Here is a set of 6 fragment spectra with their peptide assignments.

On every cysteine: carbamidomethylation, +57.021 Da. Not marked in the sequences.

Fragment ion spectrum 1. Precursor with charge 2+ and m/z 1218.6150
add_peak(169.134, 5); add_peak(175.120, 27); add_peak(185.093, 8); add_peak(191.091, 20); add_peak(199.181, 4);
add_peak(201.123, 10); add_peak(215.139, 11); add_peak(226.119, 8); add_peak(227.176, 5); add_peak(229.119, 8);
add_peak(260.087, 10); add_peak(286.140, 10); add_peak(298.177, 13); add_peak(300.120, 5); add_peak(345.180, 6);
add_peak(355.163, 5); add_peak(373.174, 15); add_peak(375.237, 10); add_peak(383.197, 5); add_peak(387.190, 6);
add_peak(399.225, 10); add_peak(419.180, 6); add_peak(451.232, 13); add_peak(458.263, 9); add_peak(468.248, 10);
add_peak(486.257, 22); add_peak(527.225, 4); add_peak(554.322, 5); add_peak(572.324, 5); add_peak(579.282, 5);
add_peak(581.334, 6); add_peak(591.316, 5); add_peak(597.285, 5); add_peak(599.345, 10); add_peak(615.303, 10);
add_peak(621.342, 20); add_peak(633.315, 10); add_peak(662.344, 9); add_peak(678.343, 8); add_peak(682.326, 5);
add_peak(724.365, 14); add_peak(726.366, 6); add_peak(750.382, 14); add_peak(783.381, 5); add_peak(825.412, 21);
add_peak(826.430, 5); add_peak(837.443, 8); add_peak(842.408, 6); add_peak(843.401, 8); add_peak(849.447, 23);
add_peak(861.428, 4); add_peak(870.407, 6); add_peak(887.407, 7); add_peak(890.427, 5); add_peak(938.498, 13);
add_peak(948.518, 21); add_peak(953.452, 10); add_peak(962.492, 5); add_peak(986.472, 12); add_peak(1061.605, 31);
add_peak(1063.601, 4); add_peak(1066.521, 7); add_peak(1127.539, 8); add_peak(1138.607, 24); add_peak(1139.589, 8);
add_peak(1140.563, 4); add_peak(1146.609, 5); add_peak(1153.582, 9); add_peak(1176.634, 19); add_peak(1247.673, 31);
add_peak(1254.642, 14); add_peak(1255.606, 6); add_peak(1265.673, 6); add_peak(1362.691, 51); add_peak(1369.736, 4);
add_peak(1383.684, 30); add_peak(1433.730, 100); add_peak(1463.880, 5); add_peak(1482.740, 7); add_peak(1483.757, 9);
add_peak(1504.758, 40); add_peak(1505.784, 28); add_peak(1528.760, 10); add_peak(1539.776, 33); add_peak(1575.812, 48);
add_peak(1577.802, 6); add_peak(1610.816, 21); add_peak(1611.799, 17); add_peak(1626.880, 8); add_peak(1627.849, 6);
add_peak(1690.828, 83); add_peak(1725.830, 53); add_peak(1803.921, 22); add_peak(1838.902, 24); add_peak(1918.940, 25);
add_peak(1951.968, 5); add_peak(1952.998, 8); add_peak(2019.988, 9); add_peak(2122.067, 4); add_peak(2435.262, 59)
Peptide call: ITTTTDLDAAADADIVVEAVFER, near certain
Fragment annotation: [(175.120, "y1"), (201.123, "int. DL-CO"), (215.139, "b2"), (229.119, "int. DL"), (298.177, "b3-H2O"), (399.225, "b4-H2O"), (419.180, "int. TTTD"), (451.232, "y3"), (615.303, "b6-H2O"), (621.342, "y5"), (633.315, "b6"), (750.382, "y6"), (843.401, "b8-H2O"), (849.447, "y7"), (861.428, "b8"), (948.518, "y8"), (1061.605, "y9"), (1176.634, "y10"), (1247.673, "y11"), (1362.691, "y12"), (1433.730, "y13"), (1504.758, "y14"), (1575.812, "y15"), (1690.828, "y16"), (1803.921, "y17"), (1918.940, "y18"), (2019.988, "y19")]

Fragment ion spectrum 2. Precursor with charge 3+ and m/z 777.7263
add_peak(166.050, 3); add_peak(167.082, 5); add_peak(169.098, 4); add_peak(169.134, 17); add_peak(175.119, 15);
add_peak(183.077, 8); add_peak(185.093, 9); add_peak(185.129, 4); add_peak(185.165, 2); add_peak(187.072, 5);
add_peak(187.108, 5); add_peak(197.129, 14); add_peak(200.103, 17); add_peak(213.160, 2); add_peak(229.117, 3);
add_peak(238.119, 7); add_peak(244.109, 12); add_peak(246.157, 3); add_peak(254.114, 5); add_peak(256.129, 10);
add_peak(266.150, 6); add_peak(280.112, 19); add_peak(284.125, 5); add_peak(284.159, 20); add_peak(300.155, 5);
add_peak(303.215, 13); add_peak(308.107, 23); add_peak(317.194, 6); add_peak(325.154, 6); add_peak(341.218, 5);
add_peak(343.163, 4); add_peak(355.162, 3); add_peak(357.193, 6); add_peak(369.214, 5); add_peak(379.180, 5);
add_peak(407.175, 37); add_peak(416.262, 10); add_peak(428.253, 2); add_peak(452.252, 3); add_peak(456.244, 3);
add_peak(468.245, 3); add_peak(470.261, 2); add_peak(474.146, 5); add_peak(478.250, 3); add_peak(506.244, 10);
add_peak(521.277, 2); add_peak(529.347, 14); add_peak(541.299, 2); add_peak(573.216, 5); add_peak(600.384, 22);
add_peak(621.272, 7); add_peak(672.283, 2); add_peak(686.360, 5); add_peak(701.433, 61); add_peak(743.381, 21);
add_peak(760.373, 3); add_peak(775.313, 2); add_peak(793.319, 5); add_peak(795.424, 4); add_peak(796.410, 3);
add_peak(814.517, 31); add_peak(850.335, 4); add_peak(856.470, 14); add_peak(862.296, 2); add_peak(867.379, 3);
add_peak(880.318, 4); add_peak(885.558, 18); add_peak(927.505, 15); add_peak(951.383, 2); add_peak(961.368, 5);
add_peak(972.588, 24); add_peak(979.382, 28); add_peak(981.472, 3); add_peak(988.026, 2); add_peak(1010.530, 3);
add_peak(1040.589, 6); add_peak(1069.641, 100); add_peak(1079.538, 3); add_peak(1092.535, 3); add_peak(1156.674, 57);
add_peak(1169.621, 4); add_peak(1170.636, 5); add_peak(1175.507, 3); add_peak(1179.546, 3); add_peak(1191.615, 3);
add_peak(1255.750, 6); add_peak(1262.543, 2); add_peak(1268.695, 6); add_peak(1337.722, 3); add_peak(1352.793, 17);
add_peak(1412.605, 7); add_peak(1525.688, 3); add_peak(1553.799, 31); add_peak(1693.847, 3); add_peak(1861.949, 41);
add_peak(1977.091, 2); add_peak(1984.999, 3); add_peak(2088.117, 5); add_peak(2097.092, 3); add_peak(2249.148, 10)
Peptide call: CFVVDGDGEPVSPSAITALVAAR, near certain
Fragment annotation: [(167.082, "int. SP-H2O"), (169.098, "int. VS-H2O"), (169.134, "int. PV-CO"), (175.119, "y1"), (185.093, "int. SP"), (185.129, "int. AI"), (185.165, "int. LV-CO"), (187.072, "int. GE"), (187.108, "int. VS"), (197.129, "int. PV"), (213.160, "int. LV"), (238.119, "int. PSA-H2O"), (246.157, "y2"), (256.129, "int. PSA"), (266.150, "int. PVS-H2O"), (280.112, "a2"), (284.125, "int. GEP"), (284.159, "int. PVS"), (308.107, "b2"), (317.194, "y3"), (343.163, "int. SPSA"), (369.214, "int. PSAI"), (379.180, "a3"), (407.175, "b3"), (416.262, "y4"), (468.245, "int. PVSPS"), (470.261, "int. PSAIT"), (478.250, "a4"), (506.244, "b4"), (529.347, "y5"), (541.299, "int. PSAITA"), (600.384, "y6"), (621.272, "b5"), (701.433, "y7"), (775.313, "b7-H2O"), (793.319, "b7"), (814.517, "y8"), (850.335, "b8"), (885.558, "y9"), (961.368, "b9-H2O"), (972.588, "y10"), (979.382, "b9"), (1069.641, "y11"), (1156.674, "y12"), (1175.507, "b11"), (1255.750, "y13"), (1262.543, "b12"), (1352.793, "y14")]

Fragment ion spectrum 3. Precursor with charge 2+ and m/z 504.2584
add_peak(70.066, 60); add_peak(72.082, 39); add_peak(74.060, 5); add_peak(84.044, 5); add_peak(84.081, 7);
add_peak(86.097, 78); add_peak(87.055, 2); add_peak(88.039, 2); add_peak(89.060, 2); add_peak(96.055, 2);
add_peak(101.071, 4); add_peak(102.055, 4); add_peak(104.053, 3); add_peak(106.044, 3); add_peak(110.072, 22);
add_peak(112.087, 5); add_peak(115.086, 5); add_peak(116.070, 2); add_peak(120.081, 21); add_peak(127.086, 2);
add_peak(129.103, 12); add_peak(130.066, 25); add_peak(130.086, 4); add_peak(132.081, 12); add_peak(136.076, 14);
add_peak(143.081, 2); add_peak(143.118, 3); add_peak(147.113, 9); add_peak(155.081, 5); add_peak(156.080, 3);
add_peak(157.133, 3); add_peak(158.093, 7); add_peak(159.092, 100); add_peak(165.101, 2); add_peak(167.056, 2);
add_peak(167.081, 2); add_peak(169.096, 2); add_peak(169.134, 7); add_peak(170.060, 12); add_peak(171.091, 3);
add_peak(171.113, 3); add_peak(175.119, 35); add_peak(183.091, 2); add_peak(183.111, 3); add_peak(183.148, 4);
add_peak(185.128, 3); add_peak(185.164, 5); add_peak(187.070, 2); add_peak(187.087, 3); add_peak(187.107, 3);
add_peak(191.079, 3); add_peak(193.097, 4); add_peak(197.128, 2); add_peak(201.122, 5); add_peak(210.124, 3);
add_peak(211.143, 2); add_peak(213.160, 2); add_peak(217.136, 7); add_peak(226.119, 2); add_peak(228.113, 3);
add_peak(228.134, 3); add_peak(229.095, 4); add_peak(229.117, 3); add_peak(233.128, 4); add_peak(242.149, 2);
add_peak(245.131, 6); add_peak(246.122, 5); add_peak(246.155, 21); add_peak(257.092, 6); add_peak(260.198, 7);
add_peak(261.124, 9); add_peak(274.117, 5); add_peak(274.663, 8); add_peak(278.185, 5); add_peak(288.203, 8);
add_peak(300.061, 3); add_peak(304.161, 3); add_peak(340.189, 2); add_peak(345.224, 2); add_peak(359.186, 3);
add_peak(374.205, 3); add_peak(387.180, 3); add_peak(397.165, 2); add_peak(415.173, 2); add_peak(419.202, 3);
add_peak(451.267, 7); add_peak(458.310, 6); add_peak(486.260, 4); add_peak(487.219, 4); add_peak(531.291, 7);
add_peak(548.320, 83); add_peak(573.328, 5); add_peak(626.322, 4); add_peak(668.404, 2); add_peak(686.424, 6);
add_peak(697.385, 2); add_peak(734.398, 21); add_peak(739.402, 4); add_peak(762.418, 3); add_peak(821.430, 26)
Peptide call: WSWPYLR, near certain
Fragment annotation: [(70.066, "Imm-P"), (86.097, "Imm-L/I"), (112.087, "Imm-R-NH3"), (136.076, "Imm-Y"), (158.093, "y1-NH3"), (159.092, "Imm-W"), (175.119, "y1"), (233.128, "int. PY-CO"), (246.122, "a2"), (261.124, "int. PY"), (274.117, "b2"), (274.663, "y4^2"), (288.203, "y2"), (359.186, "y5-NH3^2"), (374.205, "int. PYL"), (451.267, "y3"), (531.291, "y4-NH3"), (548.320, "y4"), (734.398, "y5"), (821.430, "y6")]

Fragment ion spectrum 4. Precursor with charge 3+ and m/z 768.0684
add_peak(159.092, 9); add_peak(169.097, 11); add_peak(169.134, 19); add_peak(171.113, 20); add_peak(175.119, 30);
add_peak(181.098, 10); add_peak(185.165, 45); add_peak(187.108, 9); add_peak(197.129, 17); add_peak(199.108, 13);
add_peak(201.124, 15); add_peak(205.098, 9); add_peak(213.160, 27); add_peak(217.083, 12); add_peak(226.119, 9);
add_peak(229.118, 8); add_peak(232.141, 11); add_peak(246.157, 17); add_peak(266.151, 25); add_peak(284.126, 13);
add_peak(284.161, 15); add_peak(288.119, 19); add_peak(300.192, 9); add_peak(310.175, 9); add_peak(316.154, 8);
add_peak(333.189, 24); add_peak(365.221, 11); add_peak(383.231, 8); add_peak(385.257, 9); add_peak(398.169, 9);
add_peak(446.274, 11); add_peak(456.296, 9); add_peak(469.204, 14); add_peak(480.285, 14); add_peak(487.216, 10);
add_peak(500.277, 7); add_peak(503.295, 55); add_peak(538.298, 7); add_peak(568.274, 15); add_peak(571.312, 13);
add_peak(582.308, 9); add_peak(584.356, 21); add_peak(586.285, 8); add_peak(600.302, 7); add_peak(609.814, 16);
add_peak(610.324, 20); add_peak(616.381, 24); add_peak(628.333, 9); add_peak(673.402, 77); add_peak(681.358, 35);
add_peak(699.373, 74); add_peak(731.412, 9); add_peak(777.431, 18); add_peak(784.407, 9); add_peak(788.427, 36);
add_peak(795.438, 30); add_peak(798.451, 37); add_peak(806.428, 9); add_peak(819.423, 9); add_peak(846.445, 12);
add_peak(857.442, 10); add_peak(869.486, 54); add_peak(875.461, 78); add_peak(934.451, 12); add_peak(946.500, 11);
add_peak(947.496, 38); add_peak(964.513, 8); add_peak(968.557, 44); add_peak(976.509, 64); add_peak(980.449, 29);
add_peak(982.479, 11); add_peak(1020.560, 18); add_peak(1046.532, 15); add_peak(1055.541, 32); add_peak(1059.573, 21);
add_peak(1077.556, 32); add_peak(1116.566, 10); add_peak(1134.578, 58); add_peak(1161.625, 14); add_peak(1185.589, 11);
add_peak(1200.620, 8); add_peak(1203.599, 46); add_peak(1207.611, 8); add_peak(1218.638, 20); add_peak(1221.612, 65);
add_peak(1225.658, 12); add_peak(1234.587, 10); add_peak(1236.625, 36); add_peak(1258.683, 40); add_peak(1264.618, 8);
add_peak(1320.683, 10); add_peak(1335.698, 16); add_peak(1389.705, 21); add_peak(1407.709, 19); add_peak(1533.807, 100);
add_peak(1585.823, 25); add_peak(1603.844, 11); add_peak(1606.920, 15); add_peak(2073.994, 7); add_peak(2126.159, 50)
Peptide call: VLSEAAGAPVSVSGTTSDGLGLTGR, near certain
Fragment annotation: [(169.097, "int. AP"), (169.134, "int. PV-CO"), (171.113, "int. GL"), (175.119, "y1"), (185.165, "a2"), (187.108, "int. VS"), (197.129, "int. PV"), (201.124, "int. LS"), (213.160, "b2"), (217.083, "int. SE"), (226.119, "int. GAP"), (232.141, "y2"), (266.151, "int. PVS-H2O"), (284.161, "int. PVS"), (288.119, "int. SEA"), (300.192, "b3"), (333.189, "y3"), (383.231, "int. PVSV"), (446.274, "y4"), (500.277, "b5"), (503.295, "y5"), (571.312, "b6"), (610.324, "b7-H2O"), (616.381, "y6"), (628.333, "b7"), (673.402, "y7"), (681.358, "b8-H2O"), (699.373, "b8"), (788.427, "y8"), (857.442, "y9-H2O"), (875.461, "y9"), (964.513, "b11-H2O"), (976.509, "y10"), (1077.556, "y11"), (1116.566, "y12-H2O"), (1134.578, "y12"), (1203.599, "y13-H2O"), (1221.612, "y13"), (1225.658, "b14"), (1320.683, "y14"), (1389.705, "y15-H2O"), (1407.709, "y15"), (1585.823, "y17-H2O"), (1603.844, "y17")]

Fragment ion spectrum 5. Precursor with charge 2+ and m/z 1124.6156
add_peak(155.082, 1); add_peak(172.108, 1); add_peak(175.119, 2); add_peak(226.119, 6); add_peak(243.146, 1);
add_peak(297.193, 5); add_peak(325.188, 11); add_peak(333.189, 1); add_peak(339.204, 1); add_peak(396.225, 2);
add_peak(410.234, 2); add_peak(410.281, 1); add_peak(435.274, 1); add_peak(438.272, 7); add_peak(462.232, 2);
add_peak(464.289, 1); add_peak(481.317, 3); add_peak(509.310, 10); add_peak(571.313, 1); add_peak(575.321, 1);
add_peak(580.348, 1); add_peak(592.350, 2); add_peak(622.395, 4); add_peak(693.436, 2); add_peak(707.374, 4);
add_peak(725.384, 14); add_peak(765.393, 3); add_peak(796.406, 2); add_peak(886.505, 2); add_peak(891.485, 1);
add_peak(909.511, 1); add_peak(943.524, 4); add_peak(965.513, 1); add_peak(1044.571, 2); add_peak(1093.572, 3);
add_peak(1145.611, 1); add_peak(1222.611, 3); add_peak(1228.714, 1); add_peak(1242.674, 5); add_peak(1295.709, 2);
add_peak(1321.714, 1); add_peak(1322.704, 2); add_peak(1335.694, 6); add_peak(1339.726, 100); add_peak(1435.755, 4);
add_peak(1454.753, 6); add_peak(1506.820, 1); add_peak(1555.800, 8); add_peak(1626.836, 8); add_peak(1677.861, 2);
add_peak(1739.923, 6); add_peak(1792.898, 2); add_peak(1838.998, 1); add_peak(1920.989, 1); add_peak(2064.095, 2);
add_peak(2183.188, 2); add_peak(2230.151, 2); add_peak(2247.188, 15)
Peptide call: LAPGAVLATDPPTTGPLTIETGR, near certain
Fragment annotation: [(155.082, "int. PG"), (175.119, "y1"), (226.119, "int. APG"), (325.188, "int. PGAV"), (333.189, "y3"), (339.204, "b4"), (438.272, "int. PGAVL"), (462.232, "y4"), (481.317, "a6"), (509.310, "b6"), (575.321, "y5"), (622.395, "b7"), (693.436, "b8"), (886.505, "y8"), (909.511, "b10"), (943.524, "y9"), (1044.571, "y10"), (1145.611, "y11"), (1242.674, "y12"), (1321.714, "y13-H2O"), (1322.704, "y13-NH3"), (1339.726, "y13"), (1454.753, "y14"), (1555.800, "y15"), (1626.836, "y16"), (1739.923, "y17"), (1838.998, "y18"), (2064.095, "y21")]

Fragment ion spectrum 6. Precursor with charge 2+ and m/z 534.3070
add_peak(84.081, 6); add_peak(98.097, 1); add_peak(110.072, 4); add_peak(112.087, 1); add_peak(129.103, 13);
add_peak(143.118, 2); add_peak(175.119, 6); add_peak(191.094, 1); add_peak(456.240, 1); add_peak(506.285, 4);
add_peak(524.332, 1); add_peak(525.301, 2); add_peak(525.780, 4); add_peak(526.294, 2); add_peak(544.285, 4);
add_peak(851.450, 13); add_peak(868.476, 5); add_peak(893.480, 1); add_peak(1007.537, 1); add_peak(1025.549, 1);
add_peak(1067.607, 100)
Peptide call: AKPARPSGGAR, very likely
Fragment annotation: [(84.081, "Imm-K-NH3"), (112.087, "Imm-R-NH3"), (175.119, "y1"), (524.332, "b5"), (525.301, "precursor-H2O^2"), (544.285, "y6"), (851.450, "y9-NH3"), (868.476, "y9"), (1067.607, "precursor")]

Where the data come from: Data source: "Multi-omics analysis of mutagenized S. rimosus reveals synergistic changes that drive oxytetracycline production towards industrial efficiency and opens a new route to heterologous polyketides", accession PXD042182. The sample is from Streptomyces rimosus subsp. rimosus. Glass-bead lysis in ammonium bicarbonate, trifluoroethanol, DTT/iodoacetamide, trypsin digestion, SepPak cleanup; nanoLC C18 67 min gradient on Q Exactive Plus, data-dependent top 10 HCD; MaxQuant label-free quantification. Proteins were subjected to digestion with trypsin. Fragment peaks have been charge-reduced to 1+ wherever their charge could be determined.